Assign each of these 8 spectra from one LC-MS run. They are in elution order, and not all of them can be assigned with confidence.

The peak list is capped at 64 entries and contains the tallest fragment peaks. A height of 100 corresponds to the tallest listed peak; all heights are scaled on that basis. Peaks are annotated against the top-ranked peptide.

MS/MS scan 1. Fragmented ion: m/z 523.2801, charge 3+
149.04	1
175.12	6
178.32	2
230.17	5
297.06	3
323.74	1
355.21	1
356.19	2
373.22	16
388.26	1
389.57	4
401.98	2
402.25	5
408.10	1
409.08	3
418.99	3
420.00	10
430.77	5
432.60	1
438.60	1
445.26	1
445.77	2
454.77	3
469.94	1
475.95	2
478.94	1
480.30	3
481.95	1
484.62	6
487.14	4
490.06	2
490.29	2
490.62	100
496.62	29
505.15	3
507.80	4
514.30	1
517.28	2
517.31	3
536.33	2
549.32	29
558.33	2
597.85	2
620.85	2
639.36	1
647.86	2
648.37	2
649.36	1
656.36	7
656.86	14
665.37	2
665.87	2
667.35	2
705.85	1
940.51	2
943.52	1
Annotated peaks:
mz,ion
175.12,y1
230.17,whole tag
355.21,y3-H2O
356.19,y3-NH3
373.22,y3
402.25,b3^2
430.77,b4^2
490.62,precursor-H3PO4^3
507.80,b6^2
517.28,precursor-H2O^3
549.32,b7-H3PO4^2
597.85,b8-H3PO4^2
648.37,b9-H3PO4^2
667.35,y7-H3PO4
Match: [+229.1629]-SK[+229.1629]EGPGT[+79.9663]PTR [99%]

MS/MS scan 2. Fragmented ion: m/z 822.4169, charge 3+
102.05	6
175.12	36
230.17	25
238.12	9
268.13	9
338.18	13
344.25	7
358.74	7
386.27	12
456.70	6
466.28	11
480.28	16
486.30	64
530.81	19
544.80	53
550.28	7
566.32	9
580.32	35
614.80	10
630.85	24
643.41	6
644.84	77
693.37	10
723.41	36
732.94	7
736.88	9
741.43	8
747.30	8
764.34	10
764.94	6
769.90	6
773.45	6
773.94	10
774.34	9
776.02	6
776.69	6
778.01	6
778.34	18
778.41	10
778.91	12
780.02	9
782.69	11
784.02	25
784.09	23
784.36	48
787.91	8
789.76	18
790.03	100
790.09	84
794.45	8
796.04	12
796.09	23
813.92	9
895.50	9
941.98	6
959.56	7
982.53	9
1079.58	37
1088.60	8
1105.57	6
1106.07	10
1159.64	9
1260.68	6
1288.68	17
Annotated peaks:
mz,ion
102.05,imm(E)
175.12,y1
230.17,whole tag
358.74,b2^2
480.28,b4^2
486.30,y4
544.80,b5^2
580.32,b6^2
644.84,b7^2
693.37,b8^2
723.41,y7-H3PO4
736.88,b9^2
778.41,b10-H2O^2
778.91,b10-H2O^2 13C
789.76,precursor-H3PO4^3
794.45,y8-H3PO4
813.92,b11-H2O^2
895.50,y9-H3PO4
959.56,b4
982.53,y10-H3PO4
1079.58,y11-H3PO4
1088.60,b5
1159.64,b6
1260.68,a7
1288.68,b7
Match: [+229.1629]-K[+229.1629]ENEEAEPSTAPGT[+79.9663]PTLR [80%]; [+229.1629]-K[+229.1629]ENEEAEPST[+79.9663]APGTPTLR [15%]

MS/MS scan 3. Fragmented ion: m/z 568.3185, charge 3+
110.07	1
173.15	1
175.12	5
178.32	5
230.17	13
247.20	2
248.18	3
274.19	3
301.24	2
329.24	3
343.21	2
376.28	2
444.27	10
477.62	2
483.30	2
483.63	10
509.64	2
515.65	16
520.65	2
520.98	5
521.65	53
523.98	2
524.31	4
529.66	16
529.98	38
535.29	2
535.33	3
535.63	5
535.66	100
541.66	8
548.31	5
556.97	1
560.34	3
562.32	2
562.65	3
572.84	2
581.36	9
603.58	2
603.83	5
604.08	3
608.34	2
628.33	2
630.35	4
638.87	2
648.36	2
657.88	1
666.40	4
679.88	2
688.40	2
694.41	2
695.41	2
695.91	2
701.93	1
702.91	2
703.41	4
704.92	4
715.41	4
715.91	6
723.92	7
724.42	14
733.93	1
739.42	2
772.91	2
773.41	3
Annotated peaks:
mz,ion
175.12,y1
230.17,whole tag
274.19,y2
301.24,a1
329.24,b1
343.21,y3-H3PO4
444.27,b2
535.66,precursor-H3PO4^3
562.32,precursor-H2O^3
562.65,precursor-NH3^3
581.36,y8-H3PO4^2
630.35,y8^2
638.87,y9-H3PO4^2
648.36,b4
666.40,b8-H3PO4^2
Match: [+229.1629]-VDGFTRK[+229.1629]S[+79.9663]VR [90%]; [+229.1629]-VDGFT[+79.9663]RK[+229.1629]SVR [10%]

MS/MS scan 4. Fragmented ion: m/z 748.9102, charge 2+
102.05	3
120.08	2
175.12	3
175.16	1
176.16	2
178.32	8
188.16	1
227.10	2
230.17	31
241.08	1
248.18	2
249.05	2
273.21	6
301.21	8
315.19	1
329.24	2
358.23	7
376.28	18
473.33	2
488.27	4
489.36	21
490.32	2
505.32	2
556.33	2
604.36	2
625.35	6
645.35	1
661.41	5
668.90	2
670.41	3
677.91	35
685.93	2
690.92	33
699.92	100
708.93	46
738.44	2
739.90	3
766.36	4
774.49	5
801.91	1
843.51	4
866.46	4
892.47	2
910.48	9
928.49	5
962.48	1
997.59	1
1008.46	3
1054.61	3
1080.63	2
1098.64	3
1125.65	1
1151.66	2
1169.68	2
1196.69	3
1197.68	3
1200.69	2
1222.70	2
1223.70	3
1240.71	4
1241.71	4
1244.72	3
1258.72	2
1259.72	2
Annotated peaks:
mz,ion
230.17,whole tag
273.21,a1
301.21,b1
358.23,b2
376.28,y1
489.36,y2
556.33,b4
625.35,b5-H3PO4
661.41,y4
699.92,precursor-H3PO4^2
738.44,b6-H3PO4
739.90,precursor-H2O^2
774.49,y5
843.51,y6-H3PO4
910.48,b8-H3PO4
1008.46,b8
1098.64,y9-H3PO4
Match: [+229.1629]-AGPTS[+79.9663]LGDIK[+229.1629] [98%]

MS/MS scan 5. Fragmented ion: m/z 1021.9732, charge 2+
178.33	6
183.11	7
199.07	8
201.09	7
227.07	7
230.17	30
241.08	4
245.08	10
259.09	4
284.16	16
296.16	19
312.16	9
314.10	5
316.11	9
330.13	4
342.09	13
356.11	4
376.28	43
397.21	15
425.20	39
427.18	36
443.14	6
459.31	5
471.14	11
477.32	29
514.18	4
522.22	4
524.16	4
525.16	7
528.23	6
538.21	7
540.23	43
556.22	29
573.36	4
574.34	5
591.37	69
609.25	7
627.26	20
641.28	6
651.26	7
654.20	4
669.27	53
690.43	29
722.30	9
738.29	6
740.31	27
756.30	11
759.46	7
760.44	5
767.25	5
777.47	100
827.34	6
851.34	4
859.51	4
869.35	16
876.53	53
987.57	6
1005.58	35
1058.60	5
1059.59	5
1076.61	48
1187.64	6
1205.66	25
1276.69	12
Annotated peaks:
mz,ion
201.09,EA internal
227.07,ED-H2O internal
230.17,whole tag
245.08,ED internal
296.16,b3-H3PO4
316.11,DEA internal
330.13,EAE internal
376.28,y1
425.20,b4-H3PO4
459.31,y2-H2O
477.32,y2
525.16,LS[+79.9663]ED internal
540.23,b5-H3PO4
573.36,y3-H2O
574.34,y3-NH3
591.37,y3
669.27,b6-H3PO4
690.43,y4
740.31,b7-H3PO4
759.46,y5-H2O
760.44,y5-NH3
767.25,b6
777.47,y5
859.51,y6-NH3
869.35,b8-H3PO4
876.53,y6
987.57,y7-H2O
1005.58,y7
1058.60,y8-H2O
1059.59,y8-NH3
1076.61,y8
1187.64,y9-H2O
1205.66,y9
1276.69,y10
Match: [+42.0106]-ALS[+79.9663]EDEAEAEVSVNTK[+229.1629] [99%]

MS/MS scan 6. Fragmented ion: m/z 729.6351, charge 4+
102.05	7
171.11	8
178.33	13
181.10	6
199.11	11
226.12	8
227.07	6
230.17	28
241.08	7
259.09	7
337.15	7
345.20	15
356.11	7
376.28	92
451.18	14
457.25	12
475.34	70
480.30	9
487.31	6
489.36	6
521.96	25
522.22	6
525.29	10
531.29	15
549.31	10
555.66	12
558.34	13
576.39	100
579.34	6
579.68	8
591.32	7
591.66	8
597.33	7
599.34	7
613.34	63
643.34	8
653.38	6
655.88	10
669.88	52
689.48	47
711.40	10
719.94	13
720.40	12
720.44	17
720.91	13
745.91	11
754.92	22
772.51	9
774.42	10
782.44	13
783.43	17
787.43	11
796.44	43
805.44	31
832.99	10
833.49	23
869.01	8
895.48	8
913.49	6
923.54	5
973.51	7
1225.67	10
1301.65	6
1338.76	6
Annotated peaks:
mz,ion
171.11,TP-CO internal
181.10,TP-H2O internal
199.11,TP internal
230.17,whole tag
345.20,b1
376.28,y1
457.25,b6^2
475.34,y2
549.31,b8^2
576.39,y3
613.34,b9^2
669.88,b10^2
689.48,y4
711.40,b11-H2O^2
720.40,b11^2
720.91,b11^2 13C
754.92,b12-H3PO4^2
772.51,y5-CH4SO
805.44,b13-H3PO4^2
895.48,b6-H2O
913.49,b6
923.54,y6
1225.67,b9
1338.76,b10
Match: [+229.1629]-DIRPSDIAQITS[+79.9663]TPTSSM[+15.9949]LTVK[+229.1629] [55%]; [+229.1629]-DIRPSDIAQIT[+79.9663]STPTSSM[+15.9949]LTVK[+229.1629] [30%]; [+229.1629]-DIRPSDIAQITST[+79.9663]PTSSM[+15.9949]LTVK[+229.1629] [15%]

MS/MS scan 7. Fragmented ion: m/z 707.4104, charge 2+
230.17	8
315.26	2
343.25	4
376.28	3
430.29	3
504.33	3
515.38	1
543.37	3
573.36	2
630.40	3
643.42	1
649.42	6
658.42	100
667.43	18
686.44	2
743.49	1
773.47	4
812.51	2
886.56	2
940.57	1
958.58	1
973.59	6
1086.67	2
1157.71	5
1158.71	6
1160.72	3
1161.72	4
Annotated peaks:
mz,ion
230.17,whole tag
315.26,a1
343.25,b1
376.28,y1
430.29,b2
504.33,y2
515.38,a3
543.37,b3
573.36,y3-H3PO4
630.40,b4
658.42,precursor-H3PO4^2
686.44,y4-H3PO4
743.49,b5
773.47,y5-H3PO4
812.51,b6-H3PO4
886.56,y6-H3PO4
940.57,b7-H3PO4
973.59,y7-H3PO4
Match: [+229.1629]-LSLSLS[+79.9663]QK[+229.1629] [99%]

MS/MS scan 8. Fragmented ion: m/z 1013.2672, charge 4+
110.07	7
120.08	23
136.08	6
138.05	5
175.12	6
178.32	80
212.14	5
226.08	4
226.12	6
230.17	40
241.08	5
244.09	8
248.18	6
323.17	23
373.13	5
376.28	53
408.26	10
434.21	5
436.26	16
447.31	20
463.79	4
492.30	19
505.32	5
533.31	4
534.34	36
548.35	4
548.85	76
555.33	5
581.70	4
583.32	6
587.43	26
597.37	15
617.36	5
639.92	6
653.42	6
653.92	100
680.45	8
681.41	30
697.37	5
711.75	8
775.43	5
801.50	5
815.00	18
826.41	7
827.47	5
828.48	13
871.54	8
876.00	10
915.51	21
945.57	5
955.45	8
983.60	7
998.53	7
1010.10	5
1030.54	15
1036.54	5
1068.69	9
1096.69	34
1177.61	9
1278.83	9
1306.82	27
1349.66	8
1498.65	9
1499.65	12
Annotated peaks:
mz,ion
120.08,imm(F)
136.08,imm(Y)
226.08,NE-H2O internal
226.12,PQ internal
230.17,whole tag
244.09,NE internal
323.17,PPQ internal
373.13,NEE internal
376.28,y1
436.26,LPPQ internal
447.31,y2
463.79,b4^2
492.30,b5^2
533.31,PLPPQ internal
534.34,y3
548.85,b6^2
583.32,PPQIF internal
587.43,b1
597.37,b7^2
653.92,b8^2
681.41,y4
697.37,PPQIFN internal
815.00,b11^2
828.48,y5
871.54,b12^2
915.51,y6
983.60,b5
1030.54,y7
1068.69,a6
1096.69,b6
1177.61,y8
1278.83,a8
1306.82,b8
1349.66,y10
1498.65,y11
1499.65,y11 13C
Match: [+229.1629]-K[+229.1629]PQNGIPLPPQIFNEEQYC[+45.9877]GDFDSFFSAK[+229.1629] [99%]

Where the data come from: Organism of origin: Mus musculus. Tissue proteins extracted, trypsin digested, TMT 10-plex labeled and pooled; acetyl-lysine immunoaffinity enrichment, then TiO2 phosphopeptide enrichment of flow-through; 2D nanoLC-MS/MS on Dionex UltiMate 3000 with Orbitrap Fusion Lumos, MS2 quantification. The sample: strain: C57BL/6J; material: quadriceps muscle; extract: TiO2 phosphopeptide enrichment (acetyl-lysine flow-through); sex: male; mixed groups: young, aged, aged + Corylin, pooled reference. Proteolytic enzyme: trypsin. The instrument in this experiment was Orbitrap Fusion Lumos.